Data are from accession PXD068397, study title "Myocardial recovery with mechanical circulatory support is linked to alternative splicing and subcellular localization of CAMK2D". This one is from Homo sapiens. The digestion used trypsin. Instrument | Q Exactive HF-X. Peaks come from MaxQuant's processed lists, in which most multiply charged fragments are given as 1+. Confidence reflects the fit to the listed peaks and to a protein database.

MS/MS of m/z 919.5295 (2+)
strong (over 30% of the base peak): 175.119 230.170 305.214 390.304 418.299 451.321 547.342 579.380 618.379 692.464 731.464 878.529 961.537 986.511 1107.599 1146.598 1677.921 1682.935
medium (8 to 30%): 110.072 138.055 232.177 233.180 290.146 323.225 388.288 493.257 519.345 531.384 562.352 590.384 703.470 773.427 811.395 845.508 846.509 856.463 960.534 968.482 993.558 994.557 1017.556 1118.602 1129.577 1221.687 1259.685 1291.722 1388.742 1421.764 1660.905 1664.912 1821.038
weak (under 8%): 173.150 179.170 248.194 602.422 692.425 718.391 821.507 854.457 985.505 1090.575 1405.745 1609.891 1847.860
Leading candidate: (tmtpro)-IEALNDGELQK(tmtpro)
ID confidence: secure, 99%
Modifications: a TMTpro tag on the N-terminus and a TMTpro tag on K11
Elemental formula: C68[13C]14H138N16[15N]4O26
Calculated mass: 1837.0442 Da
Error: +0.1 ppm
Measured neutral mass: 1837.044 Da
Annotated peaks:
mz,ion
305.214,cleaved tag
390.304,a1+
418.299,b1+
451.321,y1+
519.345,a2+
547.342,b2+
562.352,y2-NH3+
579.380,y2+
590.384,a3+
618.379,b3+
692.464,y3+
703.470,a4+
731.464,b4+
821.507,y4+
845.508,b5+
878.529,y5+
960.534,b6+
993.558,y6+
1017.556,b7+
1090.575,y7-NH3+
1107.599,y7+
1118.602,a8+
1129.577,b8-NH3+
1146.598,b8+
1259.685,b9+
1291.722,y9+